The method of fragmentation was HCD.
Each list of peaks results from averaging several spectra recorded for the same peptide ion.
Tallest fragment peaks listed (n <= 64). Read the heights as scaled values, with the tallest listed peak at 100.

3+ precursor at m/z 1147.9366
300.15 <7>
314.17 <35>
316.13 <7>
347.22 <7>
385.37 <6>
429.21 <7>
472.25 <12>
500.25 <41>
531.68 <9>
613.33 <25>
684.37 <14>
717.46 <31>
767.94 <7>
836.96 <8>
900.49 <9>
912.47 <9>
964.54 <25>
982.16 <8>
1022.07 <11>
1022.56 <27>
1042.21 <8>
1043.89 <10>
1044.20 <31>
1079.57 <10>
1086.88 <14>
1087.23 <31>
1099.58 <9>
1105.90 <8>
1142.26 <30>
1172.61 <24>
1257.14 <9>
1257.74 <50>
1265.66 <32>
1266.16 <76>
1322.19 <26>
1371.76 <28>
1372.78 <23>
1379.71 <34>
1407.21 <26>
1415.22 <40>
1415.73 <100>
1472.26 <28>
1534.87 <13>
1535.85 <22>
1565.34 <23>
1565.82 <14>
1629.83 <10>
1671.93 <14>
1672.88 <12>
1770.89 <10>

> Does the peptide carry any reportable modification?
None to report.

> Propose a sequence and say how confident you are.
1. ALEWLADIWWDDKKHYNPSLKDRLTISK (confident)

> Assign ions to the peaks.
347.22 → y3
717.46 → y6
1257.74 → y11
1371.76 → y12
1534.87 → y13
767.94 → y13^2
1671.93 → y14
900.49 → y15^2
964.54 → y16^2
1022.07 → y17^2
1079.57 → y18^2
1172.61 → y19^2
1265.66 → y20^2
1322.19 → y21^2
1379.71 → y22^2
1415.22 → y23^2
314.17 → b3
500.25 → b4
613.33 → b5
684.37 → b6
912.47 → b8
1770.89 → b14
1257.14 → y20-17^2
472.25 → a4
1142.26 → parent-17^3
300.15 → int. LAD
316.13 → int. EW
429.21 → int. LEW
1266.16 → y20^2 isotope
1372.78 → y12 isotope
1415.73 → y23^2 isotope